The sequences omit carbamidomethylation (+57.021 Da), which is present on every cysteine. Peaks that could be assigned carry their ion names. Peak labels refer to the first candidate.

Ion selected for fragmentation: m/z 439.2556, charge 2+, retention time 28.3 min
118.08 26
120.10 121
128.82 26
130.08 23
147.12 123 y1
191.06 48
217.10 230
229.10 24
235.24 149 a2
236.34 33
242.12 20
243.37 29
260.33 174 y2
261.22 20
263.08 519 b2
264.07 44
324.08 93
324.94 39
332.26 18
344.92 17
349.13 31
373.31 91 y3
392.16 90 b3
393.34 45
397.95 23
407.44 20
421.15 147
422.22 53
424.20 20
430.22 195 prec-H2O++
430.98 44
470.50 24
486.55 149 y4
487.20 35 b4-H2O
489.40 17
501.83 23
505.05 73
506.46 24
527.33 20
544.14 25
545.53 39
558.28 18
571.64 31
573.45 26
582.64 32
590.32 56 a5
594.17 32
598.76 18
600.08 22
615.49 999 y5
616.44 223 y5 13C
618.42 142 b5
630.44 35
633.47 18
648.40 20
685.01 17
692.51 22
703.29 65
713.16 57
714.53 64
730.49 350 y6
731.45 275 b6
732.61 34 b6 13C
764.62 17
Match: FDEIILK (confident)
Modifications: none; Molecular formula: C42H68N8O12; Calculated monoisotopic mass: 876.4957 Da; Share of listed intensity explained: 65%; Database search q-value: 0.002; Measured neutral mass: 876.497 Da; Stretches of unproven order: none

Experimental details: The sample: organism: bioreactor sludge microbial community; material: anaerobic bioreactor sludge; treatment: oleate (C18:1); medium: oleate; extract: SDS-PAGE gel fraction, trypsin digest; method: nanoLC-MS/MS, LTQ-Orbitrap. Proteins were proteolysed with trypsin. Fragmented by CID. Low-resolution MS/MS; allow 0.5 m/z on fragment masses.